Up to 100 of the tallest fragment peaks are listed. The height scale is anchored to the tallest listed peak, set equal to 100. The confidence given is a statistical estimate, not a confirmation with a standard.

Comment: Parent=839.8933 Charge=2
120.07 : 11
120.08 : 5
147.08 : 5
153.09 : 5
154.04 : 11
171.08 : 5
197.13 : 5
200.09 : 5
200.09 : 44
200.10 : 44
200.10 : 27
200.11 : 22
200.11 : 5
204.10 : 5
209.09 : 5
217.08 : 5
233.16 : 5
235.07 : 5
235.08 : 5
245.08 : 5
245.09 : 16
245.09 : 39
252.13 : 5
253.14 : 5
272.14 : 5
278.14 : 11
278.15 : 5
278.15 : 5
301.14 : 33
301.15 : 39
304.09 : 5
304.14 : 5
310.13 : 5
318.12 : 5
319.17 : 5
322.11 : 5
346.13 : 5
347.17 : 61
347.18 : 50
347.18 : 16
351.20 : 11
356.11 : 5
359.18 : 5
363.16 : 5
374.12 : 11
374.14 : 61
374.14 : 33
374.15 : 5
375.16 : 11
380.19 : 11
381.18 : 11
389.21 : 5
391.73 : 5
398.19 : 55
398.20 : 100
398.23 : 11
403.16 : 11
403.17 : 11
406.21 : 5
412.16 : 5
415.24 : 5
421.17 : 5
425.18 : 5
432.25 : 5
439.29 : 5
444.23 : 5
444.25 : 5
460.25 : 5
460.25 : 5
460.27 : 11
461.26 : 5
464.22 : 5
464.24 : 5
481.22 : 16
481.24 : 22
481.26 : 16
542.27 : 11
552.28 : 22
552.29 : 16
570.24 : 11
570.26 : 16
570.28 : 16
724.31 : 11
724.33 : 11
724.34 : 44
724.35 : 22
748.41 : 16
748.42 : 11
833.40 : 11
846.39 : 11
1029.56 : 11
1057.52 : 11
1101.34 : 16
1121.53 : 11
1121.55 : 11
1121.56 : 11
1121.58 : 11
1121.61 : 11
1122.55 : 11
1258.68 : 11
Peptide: AQFLPM[Oxidation]EPVAT[Phospho]PPGQ (confidence 98%)
Chemical formula: C72H112N17O25PS | Theoretical neutral mass: 1677.7474 Da | Precursor error: +14.7 ppm | Bond coverage: 8 of 14 | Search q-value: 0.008 | From protein: Uncharacterized protein (CHLRE_17g706600v5, A0A2K3CPA4) | Location: 152-166 | Protein's organism: Chlamydomonas reinhardtii | Observed mass: 1677.772 Da | Peptide ends: one end was not made by the enzyme | Order taken from the database: A1-Q2, P5-E7, P8-T11
Peak labels:
398.20  y4
347.17  b3
374.14  internal PM[Oxidation]E
301.15  y3
200.10  b2
481.24  y5-H3PO4
552.28  y6-H3PO4
570.26  internal PM[Oxidation]EPV
748.41  y8-H3PO4
380.19  y4-H2O
381.18  y4-NH3
833.40  b7
846.39  y8
1121.53  y11-H3PO4
120.08  imm. F
147.08  y1
204.10  y2
319.17  a3
460.25  b4

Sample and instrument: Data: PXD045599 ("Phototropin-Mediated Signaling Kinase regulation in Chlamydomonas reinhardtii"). Taxonomy: Chlamydomonas reinhardtii. For digestion, trypsin was used. Tandem mass spectra were obtained on TripleTOF 5600.